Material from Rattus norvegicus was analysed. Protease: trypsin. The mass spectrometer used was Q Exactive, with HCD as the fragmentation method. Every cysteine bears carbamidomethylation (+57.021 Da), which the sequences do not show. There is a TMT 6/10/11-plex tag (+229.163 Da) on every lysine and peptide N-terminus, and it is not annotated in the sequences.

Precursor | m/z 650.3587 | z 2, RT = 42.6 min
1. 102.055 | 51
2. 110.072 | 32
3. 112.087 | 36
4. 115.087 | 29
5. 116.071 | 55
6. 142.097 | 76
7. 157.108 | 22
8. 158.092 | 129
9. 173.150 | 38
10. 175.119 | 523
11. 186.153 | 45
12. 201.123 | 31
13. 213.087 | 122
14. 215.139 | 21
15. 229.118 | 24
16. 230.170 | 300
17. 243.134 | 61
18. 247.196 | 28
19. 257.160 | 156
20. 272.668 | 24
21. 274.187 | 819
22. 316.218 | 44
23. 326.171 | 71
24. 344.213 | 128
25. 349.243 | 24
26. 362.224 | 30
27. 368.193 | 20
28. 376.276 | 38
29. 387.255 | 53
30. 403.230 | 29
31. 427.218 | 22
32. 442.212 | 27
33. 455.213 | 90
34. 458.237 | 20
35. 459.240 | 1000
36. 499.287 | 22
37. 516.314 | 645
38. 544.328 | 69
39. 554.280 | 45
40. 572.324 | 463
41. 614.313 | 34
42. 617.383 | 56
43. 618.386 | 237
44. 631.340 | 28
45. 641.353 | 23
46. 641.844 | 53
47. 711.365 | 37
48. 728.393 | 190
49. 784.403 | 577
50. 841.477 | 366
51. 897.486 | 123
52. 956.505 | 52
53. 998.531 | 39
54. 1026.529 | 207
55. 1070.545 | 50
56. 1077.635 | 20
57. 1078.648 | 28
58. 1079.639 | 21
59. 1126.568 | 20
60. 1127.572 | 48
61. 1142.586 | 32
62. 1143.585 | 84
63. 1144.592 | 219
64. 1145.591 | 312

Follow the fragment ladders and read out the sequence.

Precursor m/z 650.3587, charge 2+, neutral mass 1298.703 Da.

Start at 19.018 (water plus a proton) and follow the y series from the C-terminus:
y1 175.119: +156.101 = R
y2 274.187: +99.068 = V
y3 403.230: +129.043 = E
y4 516.314: +113.084 = L/I
y5 631.340: +115.026 = D
y6 728.393: +97.053 = P
y7 841.477: +113.084 = L/I
y8 956.505: +115.028 = D
Step from the last y ion to MH+: 343.21 = N with the terminal +229.16

Take a proton (1.007) as the start and read the b series from the N-terminus:
b1 344.213: +343.206 = N with the terminal +229.16
b2 459.240: +115.027 = D
b3 572.324: +113.084 = L/I
b5 784.403: +212.079 = a gap (could be D + P, in either order)
b6 897.486: +113.083 = L/I
b7 1026.529: +129.043 = E
Whole peptide (MH+, less water) minus the last b ion: 255.17 = a gap (could be R + V, in either order)

Match = NDIPDLEVR, mass (calc.) = 1298.703 Da. These steps cannot tell L from I.

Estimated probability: 99%
Explained peaks:
y1 +R 175.119
y2 +V 274.187
y3 +E 403.230
y4 +L 516.314
y5 +D 631.340
y6 +P 728.393
y7 +I 841.477
y8 +D 956.505
b1 +N 344.213
b2 +D 459.240
b3 +I 572.324
b5 +PD 784.403
b6 +L 897.486
b7 +E 1026.529
y1-H2O 157.108
y1-NH3 158.092
y2-NH3 257.160
y4-NH3 499.287
y5-NH3 614.313
y6-NH3 711.365
b2-NH3 442.212
a1 316.218
a3 544.328
a7 998.531
parent-H2O²⁺ 641.353
parent-NH3²⁺ 641.844
int. DI-CO 201.123
int. PD 213.087
int. LE-CO 215.139
int. DI 229.118
int. LE 243.134
int. DIP 326.171
int. PDLE 455.213
int. PDLEV 554.280
Imm-E 102.055
Imm-R-NH3 112.087
whole tag 230.170